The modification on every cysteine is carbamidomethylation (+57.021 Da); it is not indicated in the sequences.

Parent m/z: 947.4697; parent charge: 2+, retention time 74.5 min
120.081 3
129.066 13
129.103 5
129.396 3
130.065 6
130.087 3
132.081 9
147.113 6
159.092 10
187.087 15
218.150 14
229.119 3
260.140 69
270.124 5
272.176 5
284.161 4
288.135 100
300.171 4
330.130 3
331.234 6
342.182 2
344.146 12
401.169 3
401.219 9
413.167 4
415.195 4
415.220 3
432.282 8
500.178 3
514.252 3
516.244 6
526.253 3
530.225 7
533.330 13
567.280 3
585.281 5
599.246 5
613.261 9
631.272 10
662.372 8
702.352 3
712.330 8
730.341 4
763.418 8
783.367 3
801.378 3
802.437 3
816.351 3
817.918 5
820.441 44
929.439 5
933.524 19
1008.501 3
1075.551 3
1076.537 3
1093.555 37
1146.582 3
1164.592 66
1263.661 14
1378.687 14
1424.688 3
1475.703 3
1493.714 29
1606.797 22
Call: TWLDDVACLGTETTLAK (confidence 99%)
Modifications: only the fixed ones
Molecular formula: C82H132N20O29S
Calculated mass: 1892.9190 Da
Precursor error: +3.1 ppm
Bond coverage: 15 of 16
Source protein: Deleted in malignant brain tumors 1 protein-like (LOC116299620, A0A6P8IDD0)
Observed mass: 1892.925 Da
Assigned peaks: 129.103 (y1-H2O), 130.087 (y1-NH3), 147.113 (y1), 159.092 (Imm-W), 218.150 (y2), 229.119 (LD internal), 260.140 (a2), 270.124 (b2-H2O), 272.176 (WL-CO internal), 288.135 (b2), 300.171 (WL internal), 330.130 (DDV internal), 331.234 (y3), 344.146 (LDD internal), 401.169 (DDVA internal), 401.219 (b3), 415.195 (WLD internal), 432.282 (y4), 516.244 (b4), 530.225 (WLDD internal), 533.330 (y5), 613.261 (b5-H2O), 631.272 (b5), 662.372 (y6), 712.330 (b6-H2O), 730.341 (b6), 763.418 (y7), 783.367 (b7-H2O), 801.378 (b7), 802.437 (y8-H2O), 820.441 (y8), 933.524 (y9), 1075.551 (y10-H2O), 1076.537 (y10-NH3), 1093.555 (y10), 1146.582 (y11-H2O), 1164.592 (y11), 1263.661 (y12), 1378.687 (y13), 1475.703 (y14-H2O), 1493.714 (y14), 1606.797 (y15)

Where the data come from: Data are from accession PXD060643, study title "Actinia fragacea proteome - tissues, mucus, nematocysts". organism=Actinia fragacea. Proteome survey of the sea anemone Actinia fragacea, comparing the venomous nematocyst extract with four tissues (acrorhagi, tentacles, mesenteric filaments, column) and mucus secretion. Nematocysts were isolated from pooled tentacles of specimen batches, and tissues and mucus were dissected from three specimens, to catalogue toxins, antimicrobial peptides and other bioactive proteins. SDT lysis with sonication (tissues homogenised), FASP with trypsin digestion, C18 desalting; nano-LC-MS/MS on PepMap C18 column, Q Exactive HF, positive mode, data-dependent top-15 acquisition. Digestion was done with trypsin. These are HCD spectra acquired on Q Exactive HF.